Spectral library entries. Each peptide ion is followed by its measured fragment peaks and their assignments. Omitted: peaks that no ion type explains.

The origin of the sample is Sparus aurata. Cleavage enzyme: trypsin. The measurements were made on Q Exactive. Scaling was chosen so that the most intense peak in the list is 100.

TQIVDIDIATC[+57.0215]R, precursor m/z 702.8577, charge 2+
101.071 [12.6] (Imm-Q)
133.042 [3.3] (Imm-C(cam))
175.118 [11.1] (y1)
202.117 [5.9] (a2)
212.102 [5.8] (b2-H2O)
213.086 [7.8] (b2-NH3)
230.112 [100.0] (b2)
326.169 [3.9] (b3-NH3)
341.216 [3.3] (int. QIV)
343.196 [18.8] (b3)
359.172 [3.2] (y6-H2O 2+)
507.232 [8.4] (y4)
620.314 [22.0] (y5)
735.341 [21.4] (y6)
848.424 [19.4] (y7)
963.451 [36.8] (y8)
1062.518 [44.4] (y9)
1175.602 [33.2] (y10)
Reliability: 99%

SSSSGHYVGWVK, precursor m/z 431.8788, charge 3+
110.071 [50.7] (Imm-H)
129.101 [71.9] (y1-H2O)
130.085 [57.3] (y1-NH3)
136.075 [27.4] (Imm-Y)
147.075 [100.0] (a2)
147.112 [88.6] (y1)
157.060 [19.9] (b2-H2O)
159.090 [28.8] (Imm-W)
175.070 [43.4] (b2)
244.091 [5.4] (b3-H2O)
246.179 [41.4] (y2)
282.118 [6.5] (int. SGH)
343.174 [8.0] (int. VGW)
369.149 [14.1] (int. SSGH)
444.737 [19.7] (y7 2+)
473.248 [8.7] (y8 2+)
489.278 [22.4] (y4)
516.763 [16.3] (y9 2+)
560.278 [22.6] (y10 2+)
588.346 [18.1] (y5)
603.796 [6.6] (y11 2+)
751.408 [28.4] (y6)
Reliability: 99%

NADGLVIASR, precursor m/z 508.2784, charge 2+
72.081 [47.9] (Imm-V)
86.097 [100.0] (Imm-L/I)
87.055 [20.4] (a1)
88.039 [42.7] (Imm-D)
112.087 [7.7] (Imm-R-NH3)
158.092 [58.5] (a2)
169.060 [8.6] (b2-NH3)
175.118 [27.2] (y1)
186.086 [40.7] (b2)
244.091 [7.7] (int. ADG)
262.150 [3.5] (y2)
284.087 [3.5] (b3-NH3)
286.137 [3.5] (int. DGL)
301.113 [4.0] (b3)
333.187 [10.2] (y3)
357.175 [3.7] (int. ADGL)
358.134 [4.6] (b4)
446.269 [22.1] (y4)
545.339 [24.0] (y5)
658.421 [4.4] (y6)
715.442 [21.8] (y7)
830.468 [24.5] (y8)
Reliability: 99%